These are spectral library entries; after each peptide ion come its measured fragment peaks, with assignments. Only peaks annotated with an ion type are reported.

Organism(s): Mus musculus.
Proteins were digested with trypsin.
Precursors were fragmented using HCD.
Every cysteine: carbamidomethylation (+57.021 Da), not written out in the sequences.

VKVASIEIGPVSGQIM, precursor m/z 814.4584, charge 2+
101.071 596 [Imm-Q]
102.055 182 [Imm-E]
104.053 365 [Imm-M]
150.058 466 [y1]
211.143 101 [b2-NH3]
228.170 237 [b2]
245.131 205 [y2-H2O]
263.142 999 [y2]
327.238 100 [b3]
398.275 180 [b4]
431.194 102 [y4-NH3]
580.381 101 [b6-H2O]
598.391 345 [b6]
727.435 409 [b7]
731.372 167 [y7]
788.394 218 [y8]
840.518 526 [b8]
897.539 382 [b9]
1093.660 440 [b11]
1365.776 356 [b14]
How sure: 99%

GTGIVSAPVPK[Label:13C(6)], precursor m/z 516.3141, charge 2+
131.082 189 [a2]
135.123 199 [y1-H2O]
136.107 12 [y1-NH3]
141.066 125 [b2-H2O]
143.118 393 [int(GI-CO)]
153.133 86 [y1]
159.077 139 [b2]
169.097 14 [int(AP)]
169.134 121 [int(PV-CO)]
171.113 69 [int(GI)]
185.165 38 [int(IV-CO)]
187.108 44 [int(VS)]
197.129 60 [int(PV)]
198.087 395 [b3-H2O]
213.160 16 [int(IV)]
216.098 69 [b3]
232.175 124 [y2-H2O]
240.135 41 [int(VSA-H2O)]
250.186 999 [y2]
256.129 99 [int(SAP)]
258.145 21 [int(VSA)]
268.166 18 [int(APV)]
270.181 23 [int(GIV)]
272.161 37 [int(TGI)]
301.187 255 [a4]
311.171 53 [b4-H2O]
329.182 86 [b4]
355.198 95 [int(VSAP)]
400.256 61 [y8-NH3^2]
410.241 48 [b5-H2O]
428.252 20 [b5]
446.307 290 [y4]
604.376 500 [y6]
703.445 632 [y7]
816.531 16 [y8]
873.554 104 [y9]
How sure: 99%

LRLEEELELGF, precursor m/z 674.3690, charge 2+
102.055 121 [Imm-E]
120.081 965 [Imm-F]
166.086 442 [y1]
223.107 189 [y2]
300.155 47 [int(ELG)]
372.175 30 [int(LEE)]
707.352 999 [y6]
770.402 149 [b6]
855.492 48 [a7]
883.487 129 [b7]
984.536 124 [a8]
1012.528 469 [b8]
1125.616 55 [b9]
1182.631 67 [b10]
How sure: 90%

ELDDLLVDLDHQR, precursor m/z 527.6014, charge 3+
101.071 101 [Imm-Q]
102.055 181 [a1]
110.071 837 [Imm-H]
175.119 231 [y1]
215.139 810 [a2]
220.622 96 [y3^2]
225.123 474 [b2-H2O]
243.133 99 [b2]
303.177 211 [y2]
326.243 88 [int(LLV)]
328.186 144 [int(LVD)]
334.677 226 [y5^2]
340.149 229 [b3-H2O]
342.202 102 [int(DLL)]
344.144 626 [int(LDD)]
392.190 398 [y6^2]
440.236 779 [y3]
441.724 547 [y7^2]
455.176 338 [b4-H2O]
457.229 134 [int(LDDL)]
481.203 385 [int(DLDH)]
498.266 331 [y8^2]
554.806 98 [y9^2]
555.263 376 [y4]
668.346 486 [y5]
766.348 86 [y6-NH3]
783.373 999 [y6]
882.441 628 [y7]
995.525 176 [y8]
How sure: 99%

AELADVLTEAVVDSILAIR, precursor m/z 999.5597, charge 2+
102.055 126 [Imm-E]
173.092 131 [a2]
175.119 480 [y1]
201.087 589 [b2]
286.139 241 [int(ADV)]
288.202 999 [y2]
300.155 392 [int(LAD)]
314.170 361 [b3]
316.149 111 [int(DSI)]
328.185 109 [int(DVL)]
359.239 195 [y3]
385.206 229 [b4]
399.224 223 [int(LADV)]
482.225 105 [b5-H2O]
500.235 228 [b5]
599.301 240 [b6]
672.439 358 [y6]
787.462 256 [y7]
886.534 457 [y8]
985.601 316 [y9]
1056.648 494 [y10]
1185.685 294 [y11]
1186.686 306 [y11 M+1]
1286.729 537 [y12]
1399.818 404 [y13]
1400.819 410 [y13 M+1]
How sure: 99%